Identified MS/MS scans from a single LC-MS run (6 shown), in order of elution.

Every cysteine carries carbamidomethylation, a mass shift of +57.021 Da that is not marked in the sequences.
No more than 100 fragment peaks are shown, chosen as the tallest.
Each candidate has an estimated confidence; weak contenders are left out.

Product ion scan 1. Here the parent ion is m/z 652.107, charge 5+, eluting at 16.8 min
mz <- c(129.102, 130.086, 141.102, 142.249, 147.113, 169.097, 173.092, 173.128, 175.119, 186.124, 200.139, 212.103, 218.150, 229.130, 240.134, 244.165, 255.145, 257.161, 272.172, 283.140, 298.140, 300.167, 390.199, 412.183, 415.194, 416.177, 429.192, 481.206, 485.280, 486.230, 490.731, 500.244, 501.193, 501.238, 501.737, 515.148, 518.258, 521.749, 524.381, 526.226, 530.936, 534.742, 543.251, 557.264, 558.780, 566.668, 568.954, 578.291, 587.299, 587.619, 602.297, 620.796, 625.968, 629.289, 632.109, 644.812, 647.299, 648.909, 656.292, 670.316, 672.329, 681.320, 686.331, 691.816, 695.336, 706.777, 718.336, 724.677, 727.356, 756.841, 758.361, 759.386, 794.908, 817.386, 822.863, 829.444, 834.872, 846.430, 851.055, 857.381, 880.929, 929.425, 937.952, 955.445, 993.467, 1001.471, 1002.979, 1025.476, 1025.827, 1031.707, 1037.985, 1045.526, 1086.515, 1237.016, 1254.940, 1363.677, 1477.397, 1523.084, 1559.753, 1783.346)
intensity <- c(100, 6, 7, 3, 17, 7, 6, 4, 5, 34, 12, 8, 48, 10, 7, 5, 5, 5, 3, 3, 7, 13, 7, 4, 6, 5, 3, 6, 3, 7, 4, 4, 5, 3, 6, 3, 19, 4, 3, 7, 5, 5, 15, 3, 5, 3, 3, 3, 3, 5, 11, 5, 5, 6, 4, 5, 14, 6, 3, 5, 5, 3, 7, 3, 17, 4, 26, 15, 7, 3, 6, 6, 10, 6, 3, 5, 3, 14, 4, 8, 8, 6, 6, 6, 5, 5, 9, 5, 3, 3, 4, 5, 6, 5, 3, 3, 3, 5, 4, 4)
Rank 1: (carb)-GKADAGKEGNNPAENGDAKTDQAQKAEGAGDAK
Match probability: 0.99
Could also be: none close
PTMs: carbamylation on the N-terminus
Intensity explained: 68%
Source protein: Non-histone chromosomal protein HMG-17 (HMGN2, P05204)
Organism: Homo sapiens
Observed mass: 3255.499 Da
Annotation: 129.102 (y1-H2O); 218.150 (y2); 186.124 (internal GK); 718.336 (y8); 518.258 (y6); 695.336 (y14^2+); 147.113 (y1); 543.251 (b6); 724.677 (y22^3+); 647.299 (y7); 846.430 (y9); 300.167 (b3); 200.139 (y2-H2O); 794.908 (y16^2+); 229.130 (b2); 212.103 (b2-NH3); 880.929 (y18^2+); 390.199 (y4); 486.230 (b5); 141.102 (internal PA-CO); 169.097 (internal PA); 686.331 (y14-H2O^2+); 298.140 (internal PAE); 526.226 (b6-NH3); 759.386 (y15^2+); 929.425 (y19-NH3^2+); 937.952 (y19^2+); 1086.515 (y22^2+); 130.086 (y1-NH3); 629.289 (y7-H2O); 415.194 (b4); 416.177 (internal TDQA); 534.742 (b11-NH3^2+); 993.467 (y20-H2O^2+); 257.161 (internal QK); 587.619 (y18^3+); 1045.526 (y11); 644.812 (y13^2+); 1037.985 (y21^2+); 500.244 (y6-H2O); 412.183 (internal NPAE); 834.872 (b17^2+); 691.816 (b14^2+); 283.140 (b3-NH3); 272.172 (a3); 587.299 (y12^2+); 578.291 (y12-H2O^2+)

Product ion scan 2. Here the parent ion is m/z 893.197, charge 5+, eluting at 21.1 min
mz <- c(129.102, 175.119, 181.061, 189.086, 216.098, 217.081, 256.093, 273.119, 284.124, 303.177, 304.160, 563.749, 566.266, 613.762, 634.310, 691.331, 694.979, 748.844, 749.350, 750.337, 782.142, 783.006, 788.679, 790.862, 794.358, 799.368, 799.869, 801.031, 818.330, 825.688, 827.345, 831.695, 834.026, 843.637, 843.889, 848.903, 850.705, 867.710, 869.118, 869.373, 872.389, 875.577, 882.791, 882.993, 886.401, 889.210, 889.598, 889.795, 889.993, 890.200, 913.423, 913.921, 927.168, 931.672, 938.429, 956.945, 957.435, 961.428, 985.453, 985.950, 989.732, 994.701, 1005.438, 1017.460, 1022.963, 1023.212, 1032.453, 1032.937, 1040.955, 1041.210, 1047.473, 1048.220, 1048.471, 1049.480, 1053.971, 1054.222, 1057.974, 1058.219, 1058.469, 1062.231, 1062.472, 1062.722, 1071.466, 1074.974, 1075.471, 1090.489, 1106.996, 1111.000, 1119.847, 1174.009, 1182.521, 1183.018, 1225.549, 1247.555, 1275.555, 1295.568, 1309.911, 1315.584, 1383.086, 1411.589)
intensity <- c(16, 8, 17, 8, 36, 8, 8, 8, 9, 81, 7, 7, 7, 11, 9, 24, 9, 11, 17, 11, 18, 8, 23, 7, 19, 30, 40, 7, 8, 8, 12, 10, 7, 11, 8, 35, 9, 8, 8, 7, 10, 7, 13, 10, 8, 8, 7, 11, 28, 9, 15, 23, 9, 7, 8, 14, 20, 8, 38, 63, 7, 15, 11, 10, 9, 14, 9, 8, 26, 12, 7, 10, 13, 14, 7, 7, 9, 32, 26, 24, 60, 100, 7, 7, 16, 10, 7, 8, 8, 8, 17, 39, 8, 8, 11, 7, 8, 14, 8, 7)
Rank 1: SQGTDNHREEAADNQRAEAPADQGSEVTDNQREEAVHDQR picked at isotope +1
Match probability: 0.85
Could also be: none close
PTMs: none
Intensity explained: 49%
Source protein: Coiled-coil domain-containing protein 8 (CCDC8, Q9H0W5)
Organism: Homo sapiens
Observed mass: 4460.949 Da (M+1 peak)
Annotation: 303.177 (y2); 985.950 (y17^2+ iso1); 799.869 (y13^2+ iso1); 1183.018 (b22^2+ iso1); 985.453 (y17^2+); 216.098 (b2); 848.903 (y14^2+); 799.368 (y13^2+); 889.993 (precursor-NH3^5+ iso2); 1040.955 (b19^2+); 691.331 (y11^2+); 788.679 (b22^3+); 913.921 (y15^2+ iso1); 794.358 (y21^3+); 1182.521 (b22^2+); 749.350 (y12^2+ iso1); 913.423 (y15^2+); 956.945 (y16^2+); 1049.480 (y18^2+); 827.345 (b15^2+); 748.844 (y12^2+); 889.795 (precursor-NH3^5+ iso1); 1005.438 (b18^2+); 750.337 (b21^3+); 1017.460 (y27^3+); 284.124 (internal PAD); 634.310 (y10^2+); 890.200 (precursor-NH3^5+ iso3); 273.119 (b3); 175.119 (y1); 1383.086 (b26^2+); 1174.009 (b22-NH3^2+); 256.093 (b3-NH3); 790.862 (y13-NH3^2+); 1411.589 (b13); 1106.996 (y19^2+); 889.598 (precursor-NH3^5+); 566.266 (y14^3+)

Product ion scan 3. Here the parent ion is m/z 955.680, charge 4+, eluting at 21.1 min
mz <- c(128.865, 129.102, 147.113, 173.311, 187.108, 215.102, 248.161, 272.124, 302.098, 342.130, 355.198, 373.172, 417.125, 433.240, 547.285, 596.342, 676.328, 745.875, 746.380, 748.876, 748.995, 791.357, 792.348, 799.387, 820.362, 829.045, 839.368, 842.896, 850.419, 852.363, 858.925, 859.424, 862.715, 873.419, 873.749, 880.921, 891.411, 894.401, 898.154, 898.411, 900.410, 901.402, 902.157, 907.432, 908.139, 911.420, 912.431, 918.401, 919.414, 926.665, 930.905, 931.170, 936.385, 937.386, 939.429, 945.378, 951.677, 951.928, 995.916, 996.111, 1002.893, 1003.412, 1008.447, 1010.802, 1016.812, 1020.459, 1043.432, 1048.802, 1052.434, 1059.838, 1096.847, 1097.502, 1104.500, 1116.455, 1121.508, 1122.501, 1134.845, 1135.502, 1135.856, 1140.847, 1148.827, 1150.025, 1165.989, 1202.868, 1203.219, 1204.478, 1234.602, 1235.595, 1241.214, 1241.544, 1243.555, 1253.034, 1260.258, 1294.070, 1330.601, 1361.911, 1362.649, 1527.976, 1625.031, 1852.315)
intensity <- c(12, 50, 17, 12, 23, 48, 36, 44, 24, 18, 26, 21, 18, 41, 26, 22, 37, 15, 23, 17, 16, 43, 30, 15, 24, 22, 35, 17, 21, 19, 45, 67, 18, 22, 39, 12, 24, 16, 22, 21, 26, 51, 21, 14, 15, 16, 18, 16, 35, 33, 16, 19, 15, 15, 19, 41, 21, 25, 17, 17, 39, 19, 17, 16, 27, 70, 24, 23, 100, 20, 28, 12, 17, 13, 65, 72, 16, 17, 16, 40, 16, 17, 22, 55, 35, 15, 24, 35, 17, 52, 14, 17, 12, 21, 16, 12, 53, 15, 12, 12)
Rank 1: VDGEDEEGKEDGREEGKEDPEKGALTTQDENGQTK
Match probability: 0.99
Could also be: none close
PTMs: none
Intensity explained: 51%
Source protein: A-kinase anchor protein 8-like (AKAP8L, Q9ULX6)
Organism: Homo sapiens
Observed mass: 3818.691 Da
Annotation: 1052.434 (b19^2+); 1122.501 (y10 iso1); 1020.459 (y9); 859.424 (y16^2+ iso1); 1121.508 (y10); 1362.649 (y13); 901.402 (y8-H2O); 129.102 (y1-H2O); 215.102 (b2); 858.925 (y16^2+); 272.124 (b3); 791.357 (y7); 433.240 (y4); 676.328 (y6); 248.161 (y2); 1235.595 (y11 iso1); 919.414 (y8); 355.198 (internal PEK); 547.285 (y5); 900.410 (b25^3+); 1234.602 (y11); 302.098 (internal DGE); 1043.432 (b19-H2O^2+); 187.108 (a2); 746.380 (y14^2+ iso1); 1048.802 (b29^3+); 596.342 (internal PEKGAL); 373.172 (internal KED); 850.419 (y16-NH3^2+); 902.157 (y33^4+); 862.715 (b24^3+); 342.130 (internal EDP); 417.125 (internal DGED); 147.113 (y1); 1148.827 (b32^3+); 911.420 (y25^3+); 745.875 (y14^2+); 907.432 (y17-H2O^2+); 1852.315 (y34-NH3^2+)

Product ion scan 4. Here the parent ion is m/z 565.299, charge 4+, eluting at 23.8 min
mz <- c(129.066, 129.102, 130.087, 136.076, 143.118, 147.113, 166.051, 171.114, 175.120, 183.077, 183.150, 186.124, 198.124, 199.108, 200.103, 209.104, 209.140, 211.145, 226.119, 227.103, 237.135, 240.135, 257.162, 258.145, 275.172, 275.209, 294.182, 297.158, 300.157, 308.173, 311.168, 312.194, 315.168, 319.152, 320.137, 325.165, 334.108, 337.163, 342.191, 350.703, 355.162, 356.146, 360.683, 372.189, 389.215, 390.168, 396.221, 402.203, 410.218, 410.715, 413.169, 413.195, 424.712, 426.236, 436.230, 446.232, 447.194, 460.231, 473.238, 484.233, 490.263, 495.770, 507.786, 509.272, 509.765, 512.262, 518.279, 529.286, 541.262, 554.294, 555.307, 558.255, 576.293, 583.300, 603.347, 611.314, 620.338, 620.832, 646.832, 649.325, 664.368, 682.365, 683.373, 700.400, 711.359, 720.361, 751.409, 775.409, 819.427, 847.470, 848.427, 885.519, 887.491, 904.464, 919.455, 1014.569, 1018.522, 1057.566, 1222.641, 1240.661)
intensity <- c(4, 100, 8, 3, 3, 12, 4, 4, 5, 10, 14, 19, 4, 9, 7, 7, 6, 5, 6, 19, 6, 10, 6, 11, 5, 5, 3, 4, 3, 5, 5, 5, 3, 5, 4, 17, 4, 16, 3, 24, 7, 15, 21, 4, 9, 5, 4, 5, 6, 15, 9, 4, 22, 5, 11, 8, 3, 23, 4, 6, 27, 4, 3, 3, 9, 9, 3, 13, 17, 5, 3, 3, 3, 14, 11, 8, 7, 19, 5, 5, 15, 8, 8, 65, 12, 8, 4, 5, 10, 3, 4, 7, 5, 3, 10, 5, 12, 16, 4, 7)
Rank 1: AQHVFQHAVPQ(deam)EGKPITNQK
Match probability: 0.98
Could also be: none close
PTMs: deamidation on Q11
Intensity explained: 71%
Source protein: Bleomycin hydrolase (BLMH, Q13867)
Organism: Homo sapiens
Observed mass: 2257.167 Da
Annotation: 129.102 (y1-H2O); 700.400 (y6); 490.263 (y4); 350.703 (y6^2+); 460.231 (b8^2+); 424.712 (b7^2+); 620.832 (y11^2+); 186.124 (internal GK); 227.103 (internal PQ(deam)); 541.262 (internal PQ(deam)EGK); 337.163 (b3); 356.146 (internal PQ(deam)E); 583.300 (b5); 183.150 (internal PI-CO); 147.113 (y1); 711.359 (b6); 1018.522 (b9); 436.230 (b4); 603.347 (y5); 258.145 (y2-NH3); 919.455 (b8); 183.077 (b2-NH3); 389.215 (y3); 509.765 (b9^2+); 413.169 (internal PQ(deam)EG); 199.108 (internal PQ(deam)-CO); 512.262 (internal QHVF); 130.087 (y1-NH3); 683.373 (y6-NH3); 1240.661 (y11); 885.519 (y8); 200.103 (b2); 209.104 (internal HA); 209.140 (internal HV-CO); 237.135 (internal HV); 257.162 (y2-H2O); 484.233 (internal FQHA); 554.294 (internal PITNQ); 275.172 (y2); 211.145 (internal PI); 319.152 (b3-H2O); 312.194 (internal PIT); 1014.569 (y9); 308.173 (internal HAV); 426.236 (internal PITN); 473.238 (y4-NH3); 320.137 (b3-NH3); 413.195 (internal FQH); 171.114 (internal AV); 297.158 (internal EGK-H2O); 1222.641 (y11-H2O); 372.189 (y3-NH3); 342.191 (y6-NH3^2+); 555.307 (a5); 143.118 (internal AV-CO); 507.786 (y9^2+); 315.168 (internal EGK); 294.182 (internal PIT-H2O)

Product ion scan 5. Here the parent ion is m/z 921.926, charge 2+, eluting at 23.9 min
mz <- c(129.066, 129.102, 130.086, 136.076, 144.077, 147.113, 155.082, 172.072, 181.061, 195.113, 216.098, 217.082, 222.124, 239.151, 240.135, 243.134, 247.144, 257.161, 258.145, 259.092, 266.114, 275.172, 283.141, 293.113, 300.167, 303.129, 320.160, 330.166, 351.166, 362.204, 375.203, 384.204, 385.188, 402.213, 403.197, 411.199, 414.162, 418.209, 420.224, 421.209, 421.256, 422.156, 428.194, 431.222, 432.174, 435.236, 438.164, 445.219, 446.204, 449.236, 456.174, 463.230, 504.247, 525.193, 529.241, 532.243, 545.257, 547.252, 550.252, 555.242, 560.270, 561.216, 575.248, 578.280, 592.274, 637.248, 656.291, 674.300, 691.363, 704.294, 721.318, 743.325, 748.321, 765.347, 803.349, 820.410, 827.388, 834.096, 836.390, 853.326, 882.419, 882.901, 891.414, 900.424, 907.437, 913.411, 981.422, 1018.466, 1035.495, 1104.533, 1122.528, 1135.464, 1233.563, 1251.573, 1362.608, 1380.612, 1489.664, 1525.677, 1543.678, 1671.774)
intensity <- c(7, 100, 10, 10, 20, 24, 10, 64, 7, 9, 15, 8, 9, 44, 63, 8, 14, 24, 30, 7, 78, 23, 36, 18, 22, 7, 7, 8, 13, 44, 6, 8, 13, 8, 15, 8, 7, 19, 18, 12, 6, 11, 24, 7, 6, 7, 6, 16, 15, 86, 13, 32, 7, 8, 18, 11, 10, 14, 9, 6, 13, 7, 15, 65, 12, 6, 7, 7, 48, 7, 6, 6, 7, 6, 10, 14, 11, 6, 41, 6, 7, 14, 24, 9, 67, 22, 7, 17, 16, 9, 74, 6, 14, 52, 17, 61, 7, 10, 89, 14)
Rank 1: (carb)-QKYEESQSELESSQK
Match probability: 0.99
Could also be: none close
PTMs: carbamylation on the N-terminus
Intensity explained: 69%
Observed mass: 1841.837 Da
Annotation: 129.102 (y1-H2O); 1543.678 (y13); 449.236 (y4); 1122.528 (y10); 907.437 (y8); 578.280 (y5); 172.072 (b1); 1380.612 (y12); 1251.573 (y11); 691.363 (y6); 362.204 (y3); 836.390 (y14^2+); 283.141 (b2-NH3); 463.230 (b3); 258.145 (y2-NH3); 147.113 (y1); 257.161 (y2-H2O); 275.172 (y2); 300.167 (b2); 913.411 (precursor-NH3^2+); 144.077 (a1); 293.113 (internal YE); 1018.466 (y9-NH3); 1362.608 (y12-H2O); 445.219 (b3-H2O); 1035.495 (y9); 216.098 (internal SQ); 446.204 (b3-NH3); 403.197 (internal KYE-H2O); 575.248 (b4-NH3); 820.410 (y7); 1233.563 (y11-H2O); 1671.774 (y14); 560.270 (y5-H2O); 592.274 (b4); 421.209 (internal KYE); 422.156 (internal YEE); 827.388 (y14-H2O^2+); 1525.677 (y13-H2O); 136.076 (immonium Y); 130.086 (y1-NH3); 550.252 (internal KYEE); 330.166 (internal SEL); 243.134 (internal EL); 217.082 (internal ES); 435.236 (a3); 704.294 (b5-NH3); 431.222 (y4-H2O); 259.092 (internal EE); 303.129 (internal SQS); 432.174 (internal ESQS); 721.318 (b5); 1135.464 (b9-NH3)

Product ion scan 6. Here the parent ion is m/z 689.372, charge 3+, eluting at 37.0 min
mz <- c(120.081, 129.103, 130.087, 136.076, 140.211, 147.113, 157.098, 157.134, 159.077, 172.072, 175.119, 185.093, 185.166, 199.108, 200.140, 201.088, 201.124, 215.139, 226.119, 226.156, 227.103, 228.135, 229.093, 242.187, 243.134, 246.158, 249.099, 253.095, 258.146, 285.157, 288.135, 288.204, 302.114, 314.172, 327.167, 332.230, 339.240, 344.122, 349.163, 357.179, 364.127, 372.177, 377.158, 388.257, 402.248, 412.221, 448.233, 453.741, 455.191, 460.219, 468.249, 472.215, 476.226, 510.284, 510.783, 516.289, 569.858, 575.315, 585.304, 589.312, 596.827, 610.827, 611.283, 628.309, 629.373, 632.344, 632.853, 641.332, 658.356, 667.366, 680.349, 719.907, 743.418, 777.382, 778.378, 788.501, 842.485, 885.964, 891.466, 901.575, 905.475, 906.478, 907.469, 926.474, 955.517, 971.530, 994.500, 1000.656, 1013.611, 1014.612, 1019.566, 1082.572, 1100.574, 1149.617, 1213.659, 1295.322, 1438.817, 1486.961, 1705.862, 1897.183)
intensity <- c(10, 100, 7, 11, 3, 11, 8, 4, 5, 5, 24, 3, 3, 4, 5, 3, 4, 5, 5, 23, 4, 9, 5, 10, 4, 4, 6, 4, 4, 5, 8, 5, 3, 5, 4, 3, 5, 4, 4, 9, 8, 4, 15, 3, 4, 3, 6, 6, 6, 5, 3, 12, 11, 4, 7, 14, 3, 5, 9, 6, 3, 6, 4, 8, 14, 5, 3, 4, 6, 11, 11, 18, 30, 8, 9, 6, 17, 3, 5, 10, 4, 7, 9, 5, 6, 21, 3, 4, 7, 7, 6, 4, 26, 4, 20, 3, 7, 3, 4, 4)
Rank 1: (carb)-IKNNDPKLEEVNLNNIR
Match probability: 0.99
Could also be: none close
PTMs: carbamylation on the N-terminus
Intensity explained: 52%
Source protein: Tropomodulin-1 (TMOD1, P28289)
Organism: Homo sapiens
Observed mass: 2065.094 Da
Annotation: 129.103 (a1); 743.418 (y6); 1100.574 (y9); 175.119 (y1); 226.156 (internal PK); 971.530 (y8); 1213.659 (y10); 719.907 (y12^2+); 842.485 (y7); 516.289 (y4); 629.373 (y5); 472.215 (internal KNND); 242.187 (internal KL); 228.135 (internal NL); 157.098 (b1); 628.309 (b5); 1438.817 (y12); 955.517 (y16^2+); 891.466 (y15^2+); 229.093 (internal NN); 200.140 (internal NL-CO); 288.204 (y2); 339.240 (internal PKL); 215.139 (internal LE-CO); 402.248 (y3); 1082.572 (y9-H2O); 243.134 (internal LE); 611.283 (b5-NH3); 344.122 (internal NND); 372.177 (internal LEE)

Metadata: The sample comes from Homo sapiens. Sample details: clinical group: histologically normal; time: fetal; material: heart; extract: basic reversed-phase peptide fractionation; method: basic reversed-phase fractionation, LTQ Orbitrap Elite; fraction: 20. The sample was digested using trypsin. Precursor fragmentation: HCD.